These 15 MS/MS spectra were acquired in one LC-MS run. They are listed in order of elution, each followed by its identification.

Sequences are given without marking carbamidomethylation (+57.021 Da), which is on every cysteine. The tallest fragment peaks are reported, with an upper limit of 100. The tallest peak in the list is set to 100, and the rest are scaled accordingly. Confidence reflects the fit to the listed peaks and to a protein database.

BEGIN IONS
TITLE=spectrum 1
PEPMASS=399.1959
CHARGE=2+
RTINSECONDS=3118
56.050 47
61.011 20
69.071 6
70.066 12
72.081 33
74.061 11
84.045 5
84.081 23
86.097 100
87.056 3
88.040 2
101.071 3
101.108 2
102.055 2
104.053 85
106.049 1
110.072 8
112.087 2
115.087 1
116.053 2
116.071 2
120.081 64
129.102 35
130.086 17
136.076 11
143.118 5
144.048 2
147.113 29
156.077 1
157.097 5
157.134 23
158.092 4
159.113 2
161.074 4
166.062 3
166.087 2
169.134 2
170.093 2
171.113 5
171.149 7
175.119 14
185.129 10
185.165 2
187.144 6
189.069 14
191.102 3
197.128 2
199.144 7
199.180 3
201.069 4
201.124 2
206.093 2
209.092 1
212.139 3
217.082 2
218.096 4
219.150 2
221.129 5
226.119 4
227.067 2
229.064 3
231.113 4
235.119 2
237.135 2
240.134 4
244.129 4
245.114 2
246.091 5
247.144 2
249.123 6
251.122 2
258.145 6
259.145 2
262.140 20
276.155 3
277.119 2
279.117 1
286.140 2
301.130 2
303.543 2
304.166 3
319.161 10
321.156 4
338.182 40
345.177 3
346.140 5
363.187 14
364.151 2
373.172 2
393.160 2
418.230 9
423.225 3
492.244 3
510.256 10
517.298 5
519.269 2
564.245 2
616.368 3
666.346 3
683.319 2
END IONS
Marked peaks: 72.08 is imm V, 74.06 is imm T, 84.08 is imm K-NH3, 88.04 is imm D, 101.11 is imm K, 104.05 is imm M, 120.08 is imm F, 129.10 is y1-H2O, 130.09 is y1-NH3, 147.11 is y1, 161.07 is a2, 189.07 is b2, 244.13 is y2-H2O, 245.11 is y2-NH3, 262.14 is y2, 304.17 is internal GVF, 345.18 is y3-H2O, 346.14 is internal FTD-H2O, 363.19 is y3, 364.15 is internal FTD, 492.24 is y4-H2O, 510.26 is y4, 666.35 is y6
Sequence: MGVFTDK
Chance of being right: 99%

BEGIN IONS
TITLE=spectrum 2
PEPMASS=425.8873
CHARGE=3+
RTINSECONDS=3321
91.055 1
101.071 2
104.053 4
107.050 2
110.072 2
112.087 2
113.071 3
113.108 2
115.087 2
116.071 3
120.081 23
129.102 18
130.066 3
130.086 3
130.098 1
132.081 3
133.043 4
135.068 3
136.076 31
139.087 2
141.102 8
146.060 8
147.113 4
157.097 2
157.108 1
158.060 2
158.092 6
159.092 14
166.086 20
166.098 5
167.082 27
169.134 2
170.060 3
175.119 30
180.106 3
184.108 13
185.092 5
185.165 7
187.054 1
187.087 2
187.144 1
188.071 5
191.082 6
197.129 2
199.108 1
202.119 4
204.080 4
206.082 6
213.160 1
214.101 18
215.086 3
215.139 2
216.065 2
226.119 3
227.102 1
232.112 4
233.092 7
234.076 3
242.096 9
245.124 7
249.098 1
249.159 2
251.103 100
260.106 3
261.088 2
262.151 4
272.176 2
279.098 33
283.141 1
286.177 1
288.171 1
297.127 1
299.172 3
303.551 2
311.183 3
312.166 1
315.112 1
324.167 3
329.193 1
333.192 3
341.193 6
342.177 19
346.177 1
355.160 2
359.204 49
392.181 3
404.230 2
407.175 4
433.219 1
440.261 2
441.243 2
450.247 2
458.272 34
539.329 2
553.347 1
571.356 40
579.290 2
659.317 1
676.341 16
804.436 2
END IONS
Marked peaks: 101.07 is imm Q, 112.09 is imm R-NH3, 120.08 is imm F, 157.11 is y1-H2O, 158.09 is y1-NH3, 159.09 is imm W, 175.12 is y1, 272.18 is a2, 329.19 is a3, 433.22 is y3-NH3, 450.25 is y3, 579.29 is y4, 659.32 is y5-NH3, 676.34 is y5, 804.44 is y6
Sequence: IWGDKPEQFR
Chance of being right: 90%
Probably co-isolated: DYLVPSR (2+, m/z 425.23): 262.15 is y2, 279.10 is b2, 359.20 is y3, 392.18 is b3, 458.27 is y4, 571.36 is y5

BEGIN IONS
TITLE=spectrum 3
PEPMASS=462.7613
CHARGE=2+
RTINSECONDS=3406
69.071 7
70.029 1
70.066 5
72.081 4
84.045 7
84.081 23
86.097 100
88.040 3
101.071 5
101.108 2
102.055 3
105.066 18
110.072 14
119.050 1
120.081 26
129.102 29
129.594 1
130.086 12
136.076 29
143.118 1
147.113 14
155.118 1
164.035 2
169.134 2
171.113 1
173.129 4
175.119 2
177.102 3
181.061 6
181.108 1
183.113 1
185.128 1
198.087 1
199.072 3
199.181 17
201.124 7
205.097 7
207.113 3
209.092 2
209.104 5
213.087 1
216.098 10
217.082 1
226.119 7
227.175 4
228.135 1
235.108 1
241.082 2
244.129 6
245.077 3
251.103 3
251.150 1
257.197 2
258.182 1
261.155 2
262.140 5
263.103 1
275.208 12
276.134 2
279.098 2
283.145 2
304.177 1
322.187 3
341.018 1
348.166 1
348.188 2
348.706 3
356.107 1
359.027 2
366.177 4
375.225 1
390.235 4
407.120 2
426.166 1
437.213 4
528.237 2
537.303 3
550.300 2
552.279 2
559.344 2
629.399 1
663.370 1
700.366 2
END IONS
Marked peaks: 84.08 is imm K-NH3, 86.10 is imm L/I, 88.04 is a1, 101.11 is imm K, 110.07 is imm H, 129.10 is y1-H2O, 130.09 is y1-NH3, 147.11 is y1, 201.12 is a2, 244.13 is y2-H2O, 262.14 is y2, 322.19 is internal LHA, 348.17 is b3-H2O, 348.71 is y6(2+), 366.18 is b3, 375.23 is y3, 437.21 is b4, 550.30 is b5, 559.34 is y5
Sequence: DLHAIIDK
Chance of being right: 99%

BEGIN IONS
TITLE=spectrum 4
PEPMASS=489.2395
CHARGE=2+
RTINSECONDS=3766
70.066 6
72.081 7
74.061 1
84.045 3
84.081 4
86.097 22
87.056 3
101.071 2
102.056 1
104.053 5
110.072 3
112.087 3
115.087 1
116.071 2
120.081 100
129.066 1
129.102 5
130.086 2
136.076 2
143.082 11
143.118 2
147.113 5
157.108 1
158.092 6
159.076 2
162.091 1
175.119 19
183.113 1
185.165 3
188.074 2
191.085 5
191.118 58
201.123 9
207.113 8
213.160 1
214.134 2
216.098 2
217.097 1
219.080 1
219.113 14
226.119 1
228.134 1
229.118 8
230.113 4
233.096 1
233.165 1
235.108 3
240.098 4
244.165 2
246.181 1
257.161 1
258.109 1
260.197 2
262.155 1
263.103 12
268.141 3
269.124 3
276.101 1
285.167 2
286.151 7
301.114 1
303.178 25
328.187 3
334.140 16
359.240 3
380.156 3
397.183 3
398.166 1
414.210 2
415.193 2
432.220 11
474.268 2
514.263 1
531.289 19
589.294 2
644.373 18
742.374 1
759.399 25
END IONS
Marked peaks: 86.10 is imm L/I, 104.05 is imm M, 112.09 is imm R-NH3, 157.11 is y1-H2O, 158.09 is y1-NH3, 175.12 is y1, 191.09 is a2, 219.08 is b2, 276.10 is b3, 359.24 is y3, 474.27 is y4, 589.29 is y5, 742.37 is y7-NH3, 759.40 is y7
Sequence: SMGIDDALR
Chance of being right: 99%

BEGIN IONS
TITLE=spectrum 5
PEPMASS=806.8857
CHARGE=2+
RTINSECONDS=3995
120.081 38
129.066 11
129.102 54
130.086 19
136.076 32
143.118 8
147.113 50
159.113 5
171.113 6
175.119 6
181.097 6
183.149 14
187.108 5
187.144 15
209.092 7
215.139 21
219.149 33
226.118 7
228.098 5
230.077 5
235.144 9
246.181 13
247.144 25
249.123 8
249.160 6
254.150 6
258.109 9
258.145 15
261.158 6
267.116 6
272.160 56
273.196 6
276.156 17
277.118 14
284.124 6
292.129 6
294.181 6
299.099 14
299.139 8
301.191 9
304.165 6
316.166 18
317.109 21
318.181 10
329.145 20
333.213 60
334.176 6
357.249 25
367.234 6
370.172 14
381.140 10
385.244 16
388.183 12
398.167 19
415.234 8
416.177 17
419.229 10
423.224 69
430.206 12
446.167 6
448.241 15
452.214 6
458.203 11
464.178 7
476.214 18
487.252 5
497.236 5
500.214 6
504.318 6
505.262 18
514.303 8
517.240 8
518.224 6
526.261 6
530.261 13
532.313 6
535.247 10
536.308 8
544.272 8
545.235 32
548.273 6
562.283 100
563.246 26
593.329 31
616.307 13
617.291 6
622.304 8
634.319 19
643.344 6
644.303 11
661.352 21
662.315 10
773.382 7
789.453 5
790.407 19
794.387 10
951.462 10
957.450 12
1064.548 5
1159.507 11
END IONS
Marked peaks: 129.07 is b2, 129.10 is y1-H2O, 130.09 is y1-NH3, 136.08 is imm Y, 147.11 is y1, 246.18 is y2, 258.11 is b3, 333.21 is y3, 448.24 is y4, 622.30 is y6, 634.32 is a6, 644.30 is b6-H2O, 662.32 is b6, 951.46 is y9, 1064.55 is y10
Sequence: GAEYQLSEISSDSVK
Chance of being right: 99%

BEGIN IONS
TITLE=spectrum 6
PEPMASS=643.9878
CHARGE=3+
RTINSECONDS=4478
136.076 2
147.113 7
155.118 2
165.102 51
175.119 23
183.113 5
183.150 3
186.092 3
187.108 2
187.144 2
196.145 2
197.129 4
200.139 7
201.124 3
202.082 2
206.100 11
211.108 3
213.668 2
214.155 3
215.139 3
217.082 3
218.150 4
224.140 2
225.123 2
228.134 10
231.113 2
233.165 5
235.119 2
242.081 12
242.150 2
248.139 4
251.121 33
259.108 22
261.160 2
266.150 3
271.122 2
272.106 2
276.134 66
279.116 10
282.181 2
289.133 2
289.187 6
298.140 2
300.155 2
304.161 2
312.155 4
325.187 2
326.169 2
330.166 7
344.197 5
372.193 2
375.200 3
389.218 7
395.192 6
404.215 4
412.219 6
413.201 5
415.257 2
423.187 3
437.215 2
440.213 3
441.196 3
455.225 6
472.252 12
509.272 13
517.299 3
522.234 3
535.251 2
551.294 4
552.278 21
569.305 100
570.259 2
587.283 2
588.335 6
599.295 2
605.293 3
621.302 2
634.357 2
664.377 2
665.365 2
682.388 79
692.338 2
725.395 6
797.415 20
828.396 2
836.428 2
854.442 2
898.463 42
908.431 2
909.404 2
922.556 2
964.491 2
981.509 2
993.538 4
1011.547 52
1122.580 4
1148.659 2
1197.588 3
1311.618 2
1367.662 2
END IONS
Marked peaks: 147.11 is y1, 200.14 is y2-H2O, 201.12 is y2-NH3, 218.15 is y2, 251.12 is a2, 279.12 is b2, 289.19 is y3, 404.22 is y4, 517.30 is y5, 588.34 is y6, 599.30 is y11(2+), 725.40 is y7, 836.43 is y8-NH3, 964.49 is y9-NH3, 981.51 is y9, 1197.59 is y11, 1311.62 is y12
Sequence: MFLNLNSEQQHALDAAK
Chance of being right: 90%
Probably co-isolated: FQLTDIPPAER (2+, m/z 643.84): 175.12 is y1, 276.13 is b2, 304.16 is y2, 375.20 is y3, 389.22 is b3, 472.25 is y4, 569.31 is y5, 605.29 is b5, 682.39 is y6, 797.42 is y7, 898.46 is y8, 1011.55 is y9

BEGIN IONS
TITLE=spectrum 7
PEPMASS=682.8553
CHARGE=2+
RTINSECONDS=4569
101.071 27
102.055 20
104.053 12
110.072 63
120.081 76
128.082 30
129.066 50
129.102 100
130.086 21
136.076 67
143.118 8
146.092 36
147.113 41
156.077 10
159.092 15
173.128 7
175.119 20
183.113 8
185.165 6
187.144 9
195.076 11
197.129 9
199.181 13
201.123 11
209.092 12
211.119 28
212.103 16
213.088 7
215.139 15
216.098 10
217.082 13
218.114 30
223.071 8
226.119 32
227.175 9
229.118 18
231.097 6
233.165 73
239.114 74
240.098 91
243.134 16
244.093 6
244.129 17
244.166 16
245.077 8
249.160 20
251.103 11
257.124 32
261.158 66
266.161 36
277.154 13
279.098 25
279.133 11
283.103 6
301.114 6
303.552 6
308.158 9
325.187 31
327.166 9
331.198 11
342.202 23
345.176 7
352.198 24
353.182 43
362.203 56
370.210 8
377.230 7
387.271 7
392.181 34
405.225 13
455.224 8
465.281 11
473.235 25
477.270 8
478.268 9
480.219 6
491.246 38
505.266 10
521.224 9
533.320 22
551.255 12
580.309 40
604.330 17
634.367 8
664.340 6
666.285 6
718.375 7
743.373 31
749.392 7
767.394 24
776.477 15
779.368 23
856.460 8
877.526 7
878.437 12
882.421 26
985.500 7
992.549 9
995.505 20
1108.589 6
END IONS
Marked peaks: 101.07 is a1, 102.06 is imm E, 129.10 is y1-H2O, 130.09 is y1-NH3, 136.08 is imm Y, 147.11 is y1, 239.11 is b2-H2O, 240.10 is b2-NH3, 244.13 is y2-NH3, 257.12 is b2, 261.16 is y2, 342.20 is internal ILD, 345.18 is y3-NH3, 352.20 is b3-H2O, 353.18 is b3-NH3, 362.20 is y3, 370.21 is b3, 392.18 is internal LDY, 465.28 is b4-H2O, 473.24 is y4-H2O, 491.25 is y4, 505.27 is internal ILDY, 521.22 is internal DYIE, 580.31 is b5-H2O, 604.33 is y5, 743.37 is b6-H2O, 767.39 is y6, 856.46 is b7-H2O, 882.42 is y7, 985.50 is b8-H2O, 995.51 is y8, 1108.59 is y9
Sequence: QQILDYIETNK
Chance of being right: 99%

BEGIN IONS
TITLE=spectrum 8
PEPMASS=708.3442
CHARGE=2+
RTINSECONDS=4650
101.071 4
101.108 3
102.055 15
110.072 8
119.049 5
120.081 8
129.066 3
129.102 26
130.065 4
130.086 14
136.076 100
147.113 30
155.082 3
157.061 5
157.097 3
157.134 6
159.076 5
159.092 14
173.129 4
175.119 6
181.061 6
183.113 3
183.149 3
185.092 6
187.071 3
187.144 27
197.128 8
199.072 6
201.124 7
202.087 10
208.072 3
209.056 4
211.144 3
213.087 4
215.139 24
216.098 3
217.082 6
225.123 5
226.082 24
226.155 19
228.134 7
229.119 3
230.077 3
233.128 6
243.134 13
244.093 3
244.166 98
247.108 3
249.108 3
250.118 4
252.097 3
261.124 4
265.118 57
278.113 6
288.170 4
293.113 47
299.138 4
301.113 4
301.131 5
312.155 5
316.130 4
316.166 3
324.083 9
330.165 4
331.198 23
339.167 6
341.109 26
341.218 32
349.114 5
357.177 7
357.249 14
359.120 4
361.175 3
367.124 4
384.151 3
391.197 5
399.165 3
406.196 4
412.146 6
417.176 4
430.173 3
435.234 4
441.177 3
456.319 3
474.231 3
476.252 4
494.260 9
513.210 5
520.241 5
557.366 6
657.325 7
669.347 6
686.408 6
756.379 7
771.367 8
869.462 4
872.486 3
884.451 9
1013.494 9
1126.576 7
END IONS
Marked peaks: 101.11 is imm K, 102.06 is a1, 129.10 is y1-H2O, 130.09 is y1-NH3, 147.11 is y1, 159.09 is imm W, 216.10 is a2, 226.08 is b2-H2O, 226.16 is y2-H2O, 244.09 is b2, 244.17 is y2, 301.11 is internal NDA, 312.16 is internal ETV-H2O, 330.17 is internal ETV, 341.11 is b3-H2O, 357.25 is y3, 359.12 is b3, 399.17 is internal WET-H2O, 412.15 is b4-H2O, 417.18 is internal WET, 430.17 is internal NWE, 456.32 is y4, 557.37 is y5, 686.41 is y6, 872.49 is y7
Sequence: ENDANWETVLPK
Chance of being right: 99%

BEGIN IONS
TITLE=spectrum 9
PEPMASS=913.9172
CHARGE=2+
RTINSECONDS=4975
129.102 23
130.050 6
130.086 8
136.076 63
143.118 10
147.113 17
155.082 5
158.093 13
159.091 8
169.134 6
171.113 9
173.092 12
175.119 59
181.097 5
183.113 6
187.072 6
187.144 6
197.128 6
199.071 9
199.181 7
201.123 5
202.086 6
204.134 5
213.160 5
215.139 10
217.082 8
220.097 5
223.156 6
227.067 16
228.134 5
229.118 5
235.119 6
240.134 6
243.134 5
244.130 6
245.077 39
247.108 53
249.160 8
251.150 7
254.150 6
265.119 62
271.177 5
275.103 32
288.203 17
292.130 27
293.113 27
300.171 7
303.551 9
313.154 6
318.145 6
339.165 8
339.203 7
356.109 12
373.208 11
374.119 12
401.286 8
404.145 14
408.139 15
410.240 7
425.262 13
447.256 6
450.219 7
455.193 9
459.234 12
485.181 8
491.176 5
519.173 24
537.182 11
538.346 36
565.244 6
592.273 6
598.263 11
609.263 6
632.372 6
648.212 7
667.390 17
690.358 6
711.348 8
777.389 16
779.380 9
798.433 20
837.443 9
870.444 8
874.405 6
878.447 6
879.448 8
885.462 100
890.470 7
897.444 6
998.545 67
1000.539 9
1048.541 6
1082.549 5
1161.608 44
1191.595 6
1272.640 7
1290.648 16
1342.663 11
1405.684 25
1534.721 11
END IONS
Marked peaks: 136.08 is imm Y, 158.09 is y1-NH3, 175.12 is y1, 183.11 is internal IS-H2O, 201.12 is internal IS, 217.08 is internal ED-CO, 223.16 is internal HI-CO, 227.07 is internal ED-H2O, 245.08 is internal ED, 251.15 is internal HI, 265.12 is a2, 271.18 is y2-NH3, 275.10 is b2-H2O, 288.20 is y2, 293.11 is b2, 356.11 is internal EDE-H2O, 374.12 is internal EDE, 401.29 is y3, 404.15 is b3-H2O, 408.14 is internal YED, 485.18 is internal SMEH, 519.17 is b4-H2O, 537.18 is b4, 538.35 is y4, 648.21 is b5-H2O, 667.39 is y5, 798.43 is y6, 885.46 is y7, 998.55 is y8, 1161.61 is y9, 1272.64 is y10-H2O, 1290.65 is y10, 1405.68 is y11, 1534.72 is y12
Sequence: EYEDEYISMEHILR
Chance of being right: 99%

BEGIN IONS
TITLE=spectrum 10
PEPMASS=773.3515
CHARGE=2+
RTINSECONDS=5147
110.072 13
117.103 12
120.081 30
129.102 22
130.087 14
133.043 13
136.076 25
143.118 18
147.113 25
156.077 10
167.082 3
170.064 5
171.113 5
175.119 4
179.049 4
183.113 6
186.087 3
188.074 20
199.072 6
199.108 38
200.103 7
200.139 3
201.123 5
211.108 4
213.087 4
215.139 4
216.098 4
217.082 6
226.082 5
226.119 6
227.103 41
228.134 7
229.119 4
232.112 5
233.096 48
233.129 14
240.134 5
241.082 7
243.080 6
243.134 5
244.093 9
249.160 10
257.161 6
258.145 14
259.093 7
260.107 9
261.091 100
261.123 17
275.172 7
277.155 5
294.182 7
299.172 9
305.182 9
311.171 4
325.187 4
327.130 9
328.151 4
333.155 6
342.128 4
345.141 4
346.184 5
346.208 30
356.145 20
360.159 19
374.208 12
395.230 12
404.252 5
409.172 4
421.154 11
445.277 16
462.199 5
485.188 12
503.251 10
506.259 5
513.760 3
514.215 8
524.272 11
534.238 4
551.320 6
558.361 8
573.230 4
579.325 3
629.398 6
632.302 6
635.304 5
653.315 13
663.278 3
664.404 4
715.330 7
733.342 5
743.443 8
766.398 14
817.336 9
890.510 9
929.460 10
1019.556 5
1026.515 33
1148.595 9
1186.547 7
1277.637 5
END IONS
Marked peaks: 120.08 is imm F, 129.10 is y1-H2O, 130.09 is y1-NH3, 133.04 is imm C(cam), 136.08 is imm Y, 147.11 is y1, 233.10 is a2, 243.08 is b2-H2O, 261.09 is b2, 277.16 is y2-NH3, 294.18 is y2, 360.16 is b3, 374.21 is internal PYL, 395.23 is y3, 421.15 is internal CPY, 503.25 is internal PYLE, 506.26 is y4-H2O, 513.76 is y8(2+), 524.27 is y4, 534.24 is internal CPYL, 635.30 is y5-H2O, 653.32 is y5, 733.34 is internal PYLEET, 766.40 is y6, 929.46 is y7, 1026.52 is y8, 1186.55 is y9
Sequence: MEVCPYLEETFK
Chance of being right: 99%

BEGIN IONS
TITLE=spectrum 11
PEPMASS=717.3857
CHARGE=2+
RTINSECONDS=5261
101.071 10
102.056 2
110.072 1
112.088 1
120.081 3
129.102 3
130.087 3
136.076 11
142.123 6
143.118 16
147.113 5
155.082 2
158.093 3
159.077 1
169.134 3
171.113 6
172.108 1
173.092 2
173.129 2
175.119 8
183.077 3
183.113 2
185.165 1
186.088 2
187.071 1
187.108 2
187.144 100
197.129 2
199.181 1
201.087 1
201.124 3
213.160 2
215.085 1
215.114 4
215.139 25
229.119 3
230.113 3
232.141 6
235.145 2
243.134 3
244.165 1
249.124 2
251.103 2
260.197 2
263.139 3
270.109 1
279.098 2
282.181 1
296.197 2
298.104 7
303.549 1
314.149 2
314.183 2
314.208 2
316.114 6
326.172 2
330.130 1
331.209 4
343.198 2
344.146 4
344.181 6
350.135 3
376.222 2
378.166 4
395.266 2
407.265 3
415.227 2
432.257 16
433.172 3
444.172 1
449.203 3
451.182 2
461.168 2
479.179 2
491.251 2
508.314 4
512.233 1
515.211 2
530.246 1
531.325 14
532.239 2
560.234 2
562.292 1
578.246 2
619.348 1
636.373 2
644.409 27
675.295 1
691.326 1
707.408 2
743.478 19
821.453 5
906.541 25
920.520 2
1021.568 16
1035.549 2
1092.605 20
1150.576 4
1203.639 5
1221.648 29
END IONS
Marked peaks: 101.07 is imm Q, 120.08 is imm F, 129.10 is y1-H2O, 130.09 is y1-NH3, 143.12 is a2, 147.11 is y1, 171.11 is b2, 260.20 is y2, 407.27 is y3, 508.31 is y4, 619.35 is y5-NH3, 636.37 is y5, 707.41 is y6, 821.45 is y7, 920.52 is y8, 1035.55 is y9, 1150.58 is y10
Sequence: GLIDDVNAQTFIK
Chance of being right: 90%

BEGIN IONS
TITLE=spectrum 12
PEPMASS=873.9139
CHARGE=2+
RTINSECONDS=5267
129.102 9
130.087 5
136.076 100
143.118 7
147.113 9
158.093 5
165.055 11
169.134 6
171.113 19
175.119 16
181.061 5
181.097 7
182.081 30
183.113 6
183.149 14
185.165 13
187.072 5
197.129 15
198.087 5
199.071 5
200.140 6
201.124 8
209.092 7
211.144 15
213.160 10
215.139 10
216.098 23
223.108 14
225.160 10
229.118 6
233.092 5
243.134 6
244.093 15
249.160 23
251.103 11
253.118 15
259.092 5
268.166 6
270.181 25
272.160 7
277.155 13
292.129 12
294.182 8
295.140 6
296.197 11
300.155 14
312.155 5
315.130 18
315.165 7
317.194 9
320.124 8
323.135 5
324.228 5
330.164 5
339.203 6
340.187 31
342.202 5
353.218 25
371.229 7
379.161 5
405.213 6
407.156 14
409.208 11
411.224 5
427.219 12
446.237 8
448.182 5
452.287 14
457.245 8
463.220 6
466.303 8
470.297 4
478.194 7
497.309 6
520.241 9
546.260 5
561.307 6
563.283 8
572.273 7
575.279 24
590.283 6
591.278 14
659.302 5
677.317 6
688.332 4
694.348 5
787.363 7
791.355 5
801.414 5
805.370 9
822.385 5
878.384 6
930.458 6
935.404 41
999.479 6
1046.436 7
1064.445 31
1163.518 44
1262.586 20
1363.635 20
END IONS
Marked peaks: 136.08 is imm Y, 182.08 is y1, 249.16 is a2, 253.12 is y2, 277.16 is b2, 312.16 is internal LES-H2O, 315.13 is internal QDA, 315.17 is internal SQV, 330.16 is internal LES, 340.19 is internal PLE, 379.16 is internal YSQ, 405.21 is b3, 407.16 is internal YQD, 411.22 is internal APLE, 427.22 is internal PLES, 463.22 is y4-NH3, 478.19 is internal YQDA, 520.24 is b4, 563.28 is a5, 590.28 is internal PLESY, 591.28 is b5, 677.32 is internal PLESYS, 688.33 is b6, 801.41 is b7, 930.46 is b8, 999.48 is b9-H2O, 1163.52 is b10-NH3
Sequence: LYQDAPLESYSQVAY
Chance of being right: 99%

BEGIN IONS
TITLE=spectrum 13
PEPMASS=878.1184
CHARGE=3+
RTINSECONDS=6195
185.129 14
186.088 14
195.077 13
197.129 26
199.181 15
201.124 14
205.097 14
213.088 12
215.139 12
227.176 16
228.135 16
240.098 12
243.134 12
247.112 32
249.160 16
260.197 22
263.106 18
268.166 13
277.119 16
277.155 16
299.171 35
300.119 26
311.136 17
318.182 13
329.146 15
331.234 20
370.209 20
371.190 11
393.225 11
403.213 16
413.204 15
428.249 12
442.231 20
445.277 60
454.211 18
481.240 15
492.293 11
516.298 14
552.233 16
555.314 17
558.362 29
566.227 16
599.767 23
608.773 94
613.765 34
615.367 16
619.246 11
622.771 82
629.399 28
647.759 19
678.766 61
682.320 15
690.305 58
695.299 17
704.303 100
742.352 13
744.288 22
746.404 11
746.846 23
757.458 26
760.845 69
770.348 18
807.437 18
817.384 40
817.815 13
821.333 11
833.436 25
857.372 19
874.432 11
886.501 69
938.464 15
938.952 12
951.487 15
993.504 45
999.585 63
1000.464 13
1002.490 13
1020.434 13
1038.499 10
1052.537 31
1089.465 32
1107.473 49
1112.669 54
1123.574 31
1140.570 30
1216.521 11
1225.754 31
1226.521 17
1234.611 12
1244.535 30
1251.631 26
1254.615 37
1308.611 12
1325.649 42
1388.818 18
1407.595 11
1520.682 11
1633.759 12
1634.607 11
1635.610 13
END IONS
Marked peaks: 185.13 is internal AI, 186.09 is internal NA, 199.18 is internal LL-CO, 205.10 is internal GF, 215.14 is internal IE-CO, 227.18 is internal LL, 228.14 is internal IN, 243.13 is internal IE, 249.16 is internal YL-CO, 260.20 is y2, 277.12 is internal FE, 277.16 is internal YL, 299.17 is internal AIN, 311.14 is internal EQA-H2O, 318.18 is b3, 329.15 is internal EQA, 331.23 is y3, 370.21 is internal AINA, 428.25 is y4-NH3, 442.23 is internal IEQA, 445.28 is y4, 558.36 is y5, 613.77 is b11-H2O(2+), 622.77 is b11(2+), 629.40 is y6, 695.30 is b12-H2O(2+), 704.30 is b12(2+), 742.35 is a7, 757.46 is y7, 760.85 is b13(2+), 770.35 is b7, 817.38 is b14(2+), 857.37 is b8, 886.50 is y8, 999.59 is y9, 1020.43 is b9, 1089.47 is b10-H2O, 1107.47 is b10, 1112.67 is y10, 1225.75 is y11, 1226.52 is b11-H2O, 1234.61 is b22-H2O(2+), 1244.54 is b11, 1251.63 is y22-NH3(2+), 1388.82 is y12, 1407.60 is b12, 1520.68 is b13, 1633.76 is b14
Sequence: LGFEEGHSYSHYLLIEQAINALK
Chance of being right: 99%
Probably co-isolated: ETSIANFDASVEVAFR (2+, m/z 878.43): 393.23 is y3, 492.29 is y4, 807.44 is y7, 993.50 is y9, 1140.57 is y10, 1254.62 is y11, 1325.65 is y12

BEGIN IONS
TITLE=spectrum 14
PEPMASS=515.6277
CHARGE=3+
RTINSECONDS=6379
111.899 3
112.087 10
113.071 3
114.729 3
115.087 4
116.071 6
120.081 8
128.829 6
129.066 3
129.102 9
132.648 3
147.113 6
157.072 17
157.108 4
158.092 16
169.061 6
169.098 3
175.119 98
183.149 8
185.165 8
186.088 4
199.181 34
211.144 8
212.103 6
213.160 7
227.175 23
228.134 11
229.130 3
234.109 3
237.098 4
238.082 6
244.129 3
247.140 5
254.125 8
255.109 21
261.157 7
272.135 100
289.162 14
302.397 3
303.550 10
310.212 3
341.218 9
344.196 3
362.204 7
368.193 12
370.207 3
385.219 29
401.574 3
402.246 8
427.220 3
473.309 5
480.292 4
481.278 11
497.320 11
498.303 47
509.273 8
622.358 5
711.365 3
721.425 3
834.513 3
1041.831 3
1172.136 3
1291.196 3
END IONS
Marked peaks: 120.08 is imm F, 129.10 is y1-H2O, 147.11 is y1, 158.09 is a2, 169.06 is b2-NH3, 186.09 is b2, 244.13 is y2-NH3, 255.11 is b3-H2O, 261.16 is y2, 344.20 is y3-H2O, 362.20 is y3, 509.27 is y4, 622.36 is y5, 711.37 is b7, 721.43 is y6, 834.51 is y7
Sequence: GQSEPIVLVIFTNK
Chance of being right: 90%

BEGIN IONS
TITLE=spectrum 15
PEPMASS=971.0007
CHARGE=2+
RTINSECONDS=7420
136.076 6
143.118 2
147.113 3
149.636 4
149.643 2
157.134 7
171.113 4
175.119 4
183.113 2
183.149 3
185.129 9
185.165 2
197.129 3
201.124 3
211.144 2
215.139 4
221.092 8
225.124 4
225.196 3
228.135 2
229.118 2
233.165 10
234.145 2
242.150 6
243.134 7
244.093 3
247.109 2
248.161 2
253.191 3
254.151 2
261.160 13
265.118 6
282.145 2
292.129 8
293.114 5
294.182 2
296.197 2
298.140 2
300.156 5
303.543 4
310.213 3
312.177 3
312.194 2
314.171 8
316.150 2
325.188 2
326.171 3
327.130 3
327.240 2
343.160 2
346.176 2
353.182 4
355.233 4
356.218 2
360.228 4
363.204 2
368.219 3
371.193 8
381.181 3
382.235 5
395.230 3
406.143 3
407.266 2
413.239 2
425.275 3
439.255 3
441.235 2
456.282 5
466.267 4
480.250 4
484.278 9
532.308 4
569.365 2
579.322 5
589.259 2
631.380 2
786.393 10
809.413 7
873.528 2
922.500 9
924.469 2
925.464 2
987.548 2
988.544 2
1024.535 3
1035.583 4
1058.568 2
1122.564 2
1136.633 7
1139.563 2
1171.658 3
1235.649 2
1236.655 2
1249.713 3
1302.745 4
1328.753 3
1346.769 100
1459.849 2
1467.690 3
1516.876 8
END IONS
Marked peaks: 136.08 is imm Y, 147.11 is y1, 221.09 is b2, 234.15 is y2, 292.13 is b3, 381.18 is y3, 480.25 is y4, 589.26 is b6-H2O, 809.41 is y7, 922.50 is y8, 1058.57 is y10-CH4SO, 1122.56 is y10, 1171.66 is y11-CH4SO, 1235.65 is y11, 1236.66 is y11+i
Sequence: YGAVDTVIEAIDTIVM[Oxidation]SK
Chance of being right: 90%

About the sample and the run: Sample source (organism): Staphylococcus aureus. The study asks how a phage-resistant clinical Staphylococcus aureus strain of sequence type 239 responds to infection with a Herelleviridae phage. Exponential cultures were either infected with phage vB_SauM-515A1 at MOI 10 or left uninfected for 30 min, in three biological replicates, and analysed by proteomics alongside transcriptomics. Enzyme used for proteolysis: trypsin. These spectra were measured on Q Exactive HF.